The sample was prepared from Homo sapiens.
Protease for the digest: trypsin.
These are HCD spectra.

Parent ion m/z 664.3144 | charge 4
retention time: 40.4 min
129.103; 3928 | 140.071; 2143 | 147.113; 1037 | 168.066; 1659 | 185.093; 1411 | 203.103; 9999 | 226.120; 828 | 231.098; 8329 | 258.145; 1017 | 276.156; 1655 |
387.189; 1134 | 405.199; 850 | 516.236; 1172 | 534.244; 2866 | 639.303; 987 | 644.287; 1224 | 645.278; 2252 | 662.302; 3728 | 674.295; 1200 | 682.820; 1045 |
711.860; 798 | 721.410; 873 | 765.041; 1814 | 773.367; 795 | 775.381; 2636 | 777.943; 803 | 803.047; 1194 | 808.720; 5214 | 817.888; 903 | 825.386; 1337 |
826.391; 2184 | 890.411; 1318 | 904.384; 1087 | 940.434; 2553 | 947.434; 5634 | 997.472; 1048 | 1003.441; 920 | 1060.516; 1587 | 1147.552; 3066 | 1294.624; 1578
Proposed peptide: TEMGNKNEVNDKFSIGDLQEEEK
Match probability: 99%
Formula: C110H176N30O44S
Calculated monoisotopic mass: 2653.2177 Da
Precursor mass error: +4.0 ppm
Matched intensity: 83%
Bond coverage: 17 of 22
Precursor neutral mass: 2653.228 Da
Order not fixed by the main ion series: T1-E2, G4-K6, N7-E8, N10-D11
Ion assignments:
129.103; 3928 [y1-18] | 140.071; 2143 [n/a] | 147.113; 1037 [y1] | 168.066; 1659 [n/a] | 185.093; 1411 [n/a] | 203.103; 9999 [y3^2] | 226.120; 828 [n/a] | 231.098; 8329 [b2] | 258.145; 1017 [y2-18] | 276.156; 1655 [y2] |
387.189; 1134 [y3-18] | 405.199; 850 [y3] | 516.236; 1172 [y4-18] | 534.244; 2866 [y4] | 639.303; 987 [y11-17^2] | 644.287; 1224 [y5-18] | 645.278; 2252 [y5-17] | 662.302; 3728 [y5] | 674.295; 1200 [n/a] | 682.820; 1045 [n/a] |
711.860; 798 [y12^2] | 721.410; 873 [n/a] | 765.041; 1814 [y20^3] | 773.367; 795 [n/a] | 775.381; 2636 [y6] | 777.943; 803 [n/a] | 803.047; 1194 [n/a] | 808.720; 5214 [y21^3] | 817.888; 903 [y14-17^2] | 825.386; 1337 [n/a] |
826.391; 2184 [y14^2] | 890.411; 1318 [y7] | 904.384; 1087 [b8] | 940.434; 2553 [b17^2] | 947.434; 5634 [y8] | 997.472; 1048 [y17^2] | 1003.441; 920 [n/a] | 1060.516; 1587 [y9] | 1147.552; 3066 [y10] | 1294.624; 1578 [y11]